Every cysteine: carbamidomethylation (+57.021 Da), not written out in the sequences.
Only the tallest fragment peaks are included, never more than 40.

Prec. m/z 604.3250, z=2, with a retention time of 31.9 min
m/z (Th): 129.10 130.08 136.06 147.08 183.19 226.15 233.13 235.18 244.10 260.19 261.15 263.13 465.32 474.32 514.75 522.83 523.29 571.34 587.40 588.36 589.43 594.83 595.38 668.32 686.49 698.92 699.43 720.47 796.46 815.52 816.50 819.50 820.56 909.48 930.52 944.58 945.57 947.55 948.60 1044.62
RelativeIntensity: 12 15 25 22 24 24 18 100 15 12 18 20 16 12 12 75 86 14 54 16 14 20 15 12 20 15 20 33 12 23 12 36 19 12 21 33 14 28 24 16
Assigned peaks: y1-H2O (129.10); y1-NH3 (130.08); y1 (147.08); a2 (233.13); y2 (260.19); b2 (261.15); y4 (474.32); y9^2+ (523.29); y5-H2O (571.34); y5 (589.43); precursor-H2O^2+ (595.38); y6 (720.47); y7 (819.50); y7 iso1 (820.56); b8-H2O or y8-NH3 (930.52); y8 (947.55); y9 (1044.62)
What it could be:
- YPQVMDLTIK, very high
Mods: none | Chemical formula: C55H90N12O16S | Error: +3.0 ppm | Explained intensity: 40% | Bonds covered: 8 of 9 | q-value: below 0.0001 | Source protein: Succinate--CoA ligase (ADP-forming) (Nmar_1123, A9A4P1) | Residues: 72-81 | Species: Nitrosopumilus maritimus | Residues the ladder does not order: L7-T8

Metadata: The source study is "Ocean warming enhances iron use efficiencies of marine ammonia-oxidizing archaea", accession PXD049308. Species: Nitrosopumilus maritimus SCM1. Sample conditions: strain: SCM1; material: whole cells; medium: trace metal clean medium with 1 mM ammonia. Enzyme used for proteolysis: trypsin. MS instrument: Orbitrap Fusion. Fragments were measured at unit resolution, so match them within 0.5 m/z.